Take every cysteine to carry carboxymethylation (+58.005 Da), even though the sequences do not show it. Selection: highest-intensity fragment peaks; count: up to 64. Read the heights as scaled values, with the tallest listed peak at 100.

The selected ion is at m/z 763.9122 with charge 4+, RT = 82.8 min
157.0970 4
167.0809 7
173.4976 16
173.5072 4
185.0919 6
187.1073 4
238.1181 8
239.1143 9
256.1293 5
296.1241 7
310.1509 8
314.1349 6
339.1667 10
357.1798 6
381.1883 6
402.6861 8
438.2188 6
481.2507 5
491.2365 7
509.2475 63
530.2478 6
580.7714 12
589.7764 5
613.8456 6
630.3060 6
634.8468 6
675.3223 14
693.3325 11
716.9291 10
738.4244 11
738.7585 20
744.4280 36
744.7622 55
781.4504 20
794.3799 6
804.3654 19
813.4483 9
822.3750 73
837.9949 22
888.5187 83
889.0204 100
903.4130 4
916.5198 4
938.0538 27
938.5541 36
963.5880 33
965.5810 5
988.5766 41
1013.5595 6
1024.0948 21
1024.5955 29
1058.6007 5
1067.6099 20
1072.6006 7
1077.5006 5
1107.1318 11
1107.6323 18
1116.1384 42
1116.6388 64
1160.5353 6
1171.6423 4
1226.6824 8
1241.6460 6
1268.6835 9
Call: THAAGAPSEPSATVTIEELARPPPPTLTIK
How sure: confident, 99%
PTMs: none; Calculated mass: 3051.6241 Da; Precursor error: -1.4 ppm; Backbone bonds with an ion: 15 of 29; Residues whose order the peaks leave open: T1-H2, G5-A6, P7-S8, E18-R21, P22-K30
Fragment annotation: 157.10 is internal-PS-CO, 167.08 is internal-PS-H2O, 185.09 is internal-PS, 238.12 is internal-APS-H2O, 239.11 is b2+, 256.13 is internal-APS, 296.12 is internal-PSE-H2O, 310.15 is b3+, 314.13 is internal-PSE, 357.18 is internal-PSAT, 381.19 is b4+, 402.69 is b9-H2O++, 481.25 is a6+, 491.24 is b6-H2O+, 509.25 is b6+, 530.25 is b12-H2O++, 580.77 is b13-H2O++, 589.78 is b13++, 630.31 is b14-H2O++, 675.32 is b8-H2O+, 693.33 is b8+, 716.93 is y13++, 744.43 is y21+++, 744.76 is y21+++ 13C, 781.45 is y14++, 794.38 is a9+, 804.37 is b9-H2O+, 822.38 is b9+, 837.99 is y15++, 888.52 is y16++, 889.02 is y16++ 13C, 938.05 is y17++, 938.55 is y17++ 13C, 963.59 is y9+, 988.58 is y18++, 1024.09 is y19++, 1024.60 is y19++ 13C, 1058.60 is y20-H2O++, 1067.61 is y20++, 1077.50 is b12+, 1107.13 is y21-H2O++, 1107.63 is y21-NH3++, 1116.14 is y21++, 1116.64 is y21++ 13C, 1160.54 is b13-H2O+

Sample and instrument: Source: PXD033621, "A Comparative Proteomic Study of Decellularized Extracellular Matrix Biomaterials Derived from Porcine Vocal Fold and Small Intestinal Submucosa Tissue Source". The sample derives from Sus scrofa. Sample conditions: material: vocal fold; treatment: native (not decellularized). Proteins were proteolysed with trypsin. Analysis was carried out on Orbitrap Fusion.